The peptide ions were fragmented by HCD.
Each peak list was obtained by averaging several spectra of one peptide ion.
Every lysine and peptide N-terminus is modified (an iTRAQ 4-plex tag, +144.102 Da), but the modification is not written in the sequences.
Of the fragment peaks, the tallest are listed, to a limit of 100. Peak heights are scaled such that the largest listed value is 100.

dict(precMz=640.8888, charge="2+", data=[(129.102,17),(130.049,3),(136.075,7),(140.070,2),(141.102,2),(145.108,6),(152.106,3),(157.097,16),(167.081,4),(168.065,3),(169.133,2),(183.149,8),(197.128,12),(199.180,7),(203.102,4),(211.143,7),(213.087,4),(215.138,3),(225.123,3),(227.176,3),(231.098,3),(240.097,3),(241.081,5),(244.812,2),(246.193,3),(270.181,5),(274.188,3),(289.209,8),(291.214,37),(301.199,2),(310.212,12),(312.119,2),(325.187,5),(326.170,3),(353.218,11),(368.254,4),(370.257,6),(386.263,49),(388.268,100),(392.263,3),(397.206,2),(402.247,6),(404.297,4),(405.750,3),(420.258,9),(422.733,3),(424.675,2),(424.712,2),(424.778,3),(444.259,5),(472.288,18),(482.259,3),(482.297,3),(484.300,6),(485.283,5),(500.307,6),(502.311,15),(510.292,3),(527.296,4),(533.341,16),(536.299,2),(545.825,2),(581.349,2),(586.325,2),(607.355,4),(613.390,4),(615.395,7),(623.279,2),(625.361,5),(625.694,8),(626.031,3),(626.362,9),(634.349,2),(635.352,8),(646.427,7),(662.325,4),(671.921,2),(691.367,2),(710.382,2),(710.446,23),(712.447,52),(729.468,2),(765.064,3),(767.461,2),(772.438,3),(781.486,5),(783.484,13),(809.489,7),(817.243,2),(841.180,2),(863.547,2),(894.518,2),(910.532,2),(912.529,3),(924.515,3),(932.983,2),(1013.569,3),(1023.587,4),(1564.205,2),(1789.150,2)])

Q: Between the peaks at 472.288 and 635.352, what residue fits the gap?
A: The residue matching the gap of 163.064 is tyrosine (Y), residue mass 163.063.

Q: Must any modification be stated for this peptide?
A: No, none.

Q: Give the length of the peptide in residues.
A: Residue count: 8.

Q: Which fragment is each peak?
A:
  291.214 y1 +K
  420.258 y2 +E
  533.341 y3 +L
  646.427 y4 +L
  809.489 y5 +Y
  924.515 y6 +D
  1023.587 y7 +V
  472.288 b3 +IVD
  635.352 b4 +Y
  274.188 y1-NH3
  402.247 y2-H2O
  607.355 a4
  136.075 imm. Y
  145.108 tag ion

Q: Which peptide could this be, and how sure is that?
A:
- IVDYLLEK [0.99]

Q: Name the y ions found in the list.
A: y1, y2, y3, y4, y5, y6 and y7.

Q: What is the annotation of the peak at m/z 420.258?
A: m/z 420.258 is labelled y2, which refers to the last 2 residues (EK), charge 1+.

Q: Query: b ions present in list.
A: b3 and b4.